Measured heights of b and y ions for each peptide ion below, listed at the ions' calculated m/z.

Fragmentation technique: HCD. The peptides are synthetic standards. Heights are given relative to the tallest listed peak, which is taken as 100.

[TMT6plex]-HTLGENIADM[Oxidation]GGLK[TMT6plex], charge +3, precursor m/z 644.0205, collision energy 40
234.642, 6% <b2++>
291.184, 5% <b3++>
319.695, 17% <b4++>
367.229, 40% <b1>
375.723, 4% <y5++>
376.276, 100% <y1>
384.216, 47% <b5++>
433.236, 8% <y6++>
441.238, 94% <b6++>
468.277, 44% <b2>
489.360, 32% <y2>
497.780, 15% <b7++>
525.297, 2% <y8++>
533.298, 1% <b8++>
546.381, 35% <y3>
581.361, 36% <b3>
590.812, 5% <b9++>
603.403, 79% <y4>
638.382, 18% <b4>
750.438, 6% <y5>
767.425, 29% <b5>
865.465, 9% <y6>
881.468, 51% <b6>
936.502, 4% <y7>
994.552, 6% <b7>
1065.589, 3% <b8>
1180.616, 2% <b9>

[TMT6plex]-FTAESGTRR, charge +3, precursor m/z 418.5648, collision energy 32
175.119, 71% <y1>
245.148, 5% <y4++>
288.664, 100% <y5++>
331.220, 4% <y2>
353.186, 5% <y6++>
377.239, 20% <b1>
388.704, 6% <y7++>
432.268, 3% <y3>
439.228, 14% <y8++>
478.286, 56% <b2>
489.289, 6% <y4>
540.288, 22% <b8++>
576.321, 12% <y5>
678.366, 70% <b4>
776.401, 7% <y7>
822.419, 6% <b6>
877.449, 7% <y8>
923.467, 4% <b7>

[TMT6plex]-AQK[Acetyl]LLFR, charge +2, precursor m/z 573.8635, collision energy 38
175.119, 84% <y1>
301.207, 25% <b1>
322.187, 12% <y2>
356.731, 15% <b4++>
413.273, 3% <b5++>
429.266, 14% <b2>
435.271, 11% <y3>
548.355, 10% <y4>
599.371, 84% <b3>
712.456, 100% <b4>
718.461, 13% <y5>
825.540, 66% <b5>
846.520, 24% <y6>

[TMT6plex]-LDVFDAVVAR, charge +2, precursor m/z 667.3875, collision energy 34
175.119, 49% <y1>
246.156, 6% <y2>
343.254, 23% <b1>
345.224, 4% <y3>
444.293, 3% <y4>
458.281, 56% <b2>
515.330, 100% <y5>
557.350, 15% <b3>
630.357, 5% <y6>
704.418, 6% <b4>
777.425, 9% <y7>
819.445, 57% <b5>
876.494, 25% <y8>
890.482, 24% <b6>
989.551, 21% <b7>
991.521, 17% <y9>
1088.619, 10% <b8>
1159.656, 8% <b9>

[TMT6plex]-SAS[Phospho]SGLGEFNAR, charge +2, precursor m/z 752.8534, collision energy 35
175.119, 100% <y1>
246.156, 26% <y2>
317.202, 77% <b1>
360.199, 12% <y3>
388.239, 48% <b2>
507.267, 68% <y4>
555.238, 2% <b3>
636.310, 6% <y5>
693.331, 24% <y6>
699.291, 5% <b5>
806.416, 10% <y7>
812.375, 6% <b6>
863.437, 21% <y8>
869.397, 3% <b7>
950.469, 33% <y9>
998.439, 6% <b8>
1259.551, 2% <b10>

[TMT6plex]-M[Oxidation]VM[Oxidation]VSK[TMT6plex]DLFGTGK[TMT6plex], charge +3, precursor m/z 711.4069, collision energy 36
376.276, 20% <y1>
377.206, 35% <b1>
433.297, 47% <y2>
476.274, 11% <b2>
534.345, 25% <y3>
583.838, 4% <b6++>
591.366, 94% <y4>
623.309, 3% <b3>
641.351, 27% <b7++>
662.405, 39% <y8++>
705.922, 42% <y9++>
738.435, 73% <y5>
755.456, 35% <y10++>
771.427, 6% <b9++>
799.938, 3% <b10++>
828.973, 10% <y11++>
851.519, 100% <y6>
878.508, 21% <y12++>
966.546, 23% <y7>
1166.668, 3% <b6>
1410.836, 4% <y9>
1756.008, 5% <y12>

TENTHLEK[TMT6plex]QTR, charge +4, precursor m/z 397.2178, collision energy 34
175.119, 10% <y1>
231.098, 6% <b2>
276.167, 3% <y2>
292.127, 1% <b5++>
380.894, 46% <y7+++>
404.225, 3% <y3>
414.577, 13% <y8+++>
445.766, 55% <y5++>
452.591, 15% <y9+++>
495.605, 11% <y10+++>
502.309, 100% <y6++>
570.838, 42% <y7++>
621.362, 13% <y8++>
655.849, 1% <b9++>
678.383, 2% <y9++>

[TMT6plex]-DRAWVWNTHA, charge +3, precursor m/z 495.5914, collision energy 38
227.114, 39% <y2>
251.153, 13% <b2++>
286.671, 4% <b3++>
328.162, 4% <y3>
345.197, 23% <b1>
379.711, 17% <b4++>
429.245, 34% <b5++>
442.204, 2% <y4>
501.298, 2% <b2>
522.285, 39% <b6++>
570.789, 9% <y9++>
579.306, 100% <b7++>
628.284, 4% <y5>
629.830, 14% <b8++>
758.415, 6% <b4>
857.483, 14% <b5>
1043.562, 3% <b6>
1157.605, 3% <b7>

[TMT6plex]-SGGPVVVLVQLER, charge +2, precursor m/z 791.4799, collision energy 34
175.119, 79% <y1>
304.162, 7% <y2>
317.202, 34% <b1>
374.224, 23% <b2>
417.246, 9% <y3>
431.245, 36% <b3>
545.304, 11% <y4>
627.366, 67% <b5>
644.373, 14% <y5>
726.435, 100% <b6>
757.457, 20% <y6>
825.503, 91% <b7>
856.525, 27% <y7>
938.587, 55% <b8>
955.594, 27% <y8>
1037.656, 33% <b9>
1054.662, 10% <y9>
1151.715, 33% <y10>
1165.714, 19% <b10>
1208.736, 21% <y11>
1265.758, 49% <y12>
1278.798, 7% <b11>
1407.841, 26% <b12>

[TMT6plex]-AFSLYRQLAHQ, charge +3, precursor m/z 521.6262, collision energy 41
147.076, 60% <y1>
284.135, 27% <y2>
301.207, 29% <b1>
355.172, 6% <y3>
448.276, 28% <b2>
484.282, 96% <b6++>
535.308, 72% <b3>
548.311, 97% <b7++>
604.853, 100% <b8++>
640.372, 54% <b9++>
648.392, 75% <b4>
708.901, 4% <b10++>
752.416, 3% <y6>
811.455, 31% <b5>
915.480, 4% <y7>
967.556, 10% <b6>
1095.615, 26% <b7>
1208.699, 7% <b8>
1262.664, 4% <y10>
1279.736, 7% <b9>

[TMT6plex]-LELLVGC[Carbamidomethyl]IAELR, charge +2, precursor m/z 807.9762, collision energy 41
175.119, 73% <y1>
288.203, 84% <y2>
343.254, 49% <b1>
417.246, 6% <y3>
472.297, 100% <b2>
488.283, 10% <y4>
585.381, 76% <b3>
601.367, 8% <y5>
698.465, 88% <b4>
761.397, 5% <y6>
797.533, 33% <b5>
818.419, 25% <y7>
854.555, 28% <b6>
917.487, 24% <y8>
1014.586, 24% <b7>
1030.571, 21% <y9>
1127.670, 5% <b8>
1143.655, 25% <y10>
1198.707, 5% <b9>
1272.698, 22% <y11>
1327.749, 3% <b10>

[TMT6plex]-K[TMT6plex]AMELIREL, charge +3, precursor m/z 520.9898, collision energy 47
132.102, 8% <y1>
294.218, 10% <b1++>
329.736, 12% <b2++>
395.257, 24% <b3++>
417.246, 7% <y3>
459.778, 100% <b4++>
516.320, 32% <b5++>
530.330, 10% <y4>
572.862, 10% <b6++>
587.428, 3% <b1>
643.414, 10% <y5>
658.465, 2% <b2>
772.456, 5% <y6>
903.497, 4% <y7>
918.548, 6% <b4>
974.534, 7% <y8>
1031.632, 2% <b5>